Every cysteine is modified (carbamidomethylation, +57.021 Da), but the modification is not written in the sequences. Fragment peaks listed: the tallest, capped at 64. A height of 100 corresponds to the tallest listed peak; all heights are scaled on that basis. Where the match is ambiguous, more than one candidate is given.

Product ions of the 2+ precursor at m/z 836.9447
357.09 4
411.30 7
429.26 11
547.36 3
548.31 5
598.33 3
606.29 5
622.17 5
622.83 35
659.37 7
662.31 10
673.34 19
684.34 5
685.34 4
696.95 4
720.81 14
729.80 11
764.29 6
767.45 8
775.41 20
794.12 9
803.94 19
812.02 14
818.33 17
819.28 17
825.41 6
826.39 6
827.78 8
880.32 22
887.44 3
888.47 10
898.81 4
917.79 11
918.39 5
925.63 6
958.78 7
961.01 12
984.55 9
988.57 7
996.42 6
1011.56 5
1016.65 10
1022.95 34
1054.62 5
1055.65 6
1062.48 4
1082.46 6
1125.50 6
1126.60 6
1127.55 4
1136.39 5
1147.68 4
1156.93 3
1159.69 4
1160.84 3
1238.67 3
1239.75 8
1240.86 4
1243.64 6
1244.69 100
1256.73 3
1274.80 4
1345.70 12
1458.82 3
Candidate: ITLTPMQIINMMTR(+10)
Confidence: very high
Modified residues: a heavy SILAC label on R14 | Chemical formula: C65[13C]6H127N15[15N]4O20S3 | Monoisotopic mass: 1671.8750 Da | Precursor mass error: -0.1 ppm | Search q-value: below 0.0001 | Species: Staphylococcus aureus | Precursor neutral mass: 1671.875 Da
Fragment matches:
357.09 4 ?
411.30 7 b4-H2O
429.26 11 b4
547.36 3 ?
548.31 5 y4
598.33 3 ?
606.29 5 ?
622.17 5 ?
622.83 35 y10++
659.37 7 ?
662.31 10 y5
673.34 19 y11++
684.34 5 ?
685.34 4 ?
696.95 4 ?
720.81 14 ?
729.80 11 y12++
764.29 6 ?
767.45 8 b7-H2O
775.41 20 y6
794.12 9 ?
803.94 19 ?
812.02 14 ?
818.33 17 ?
819.28 17 ?
825.41 6 ?
826.39 6 ?
827.78 8 ?
880.32 22 ?
887.44 3 ?
888.47 10 y7
898.81 4 ?
917.79 11 ?
918.39 5 ?
925.63 6 ?
958.78 7 ?
961.01 12 ?
984.55 9 ?
988.57 7 ?
996.42 6 ?
1011.56 5 b9
1016.65 10 y8
1022.95 34 ?
1054.62 5 ?
1055.65 6 ?
1062.48 4 ?
1082.46 6 ?
1125.50 6 b10
1126.60 6 ?
1127.55 4 ?
1136.39 5 ?
1147.68 4 y9
1156.93 3 ?
1159.69 4 ?
1160.84 3 ?
1238.67 3 b11-H2O
1239.75 8 b11-NH3
1240.86 4 b11-NH3 M+1
1243.64 6 ?
1244.69 100 y10
1256.73 3 b11
1274.80 4 ?
1345.70 12 y11
1458.82 3 y12

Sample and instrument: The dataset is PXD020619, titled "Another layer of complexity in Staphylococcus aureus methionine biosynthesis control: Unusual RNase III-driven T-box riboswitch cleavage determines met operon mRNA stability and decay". Sample from Staphylococcus aureus subsp. aureus str. Newman. Experimental condition: strain: Newman; material: cells; medium: chemically defined medium without methionine; treatment: methionine addition after methionine deprivation; dose: 10 mM methionine. The sample was digested using trypsin. Fragment tolerance: 0.5 m/z.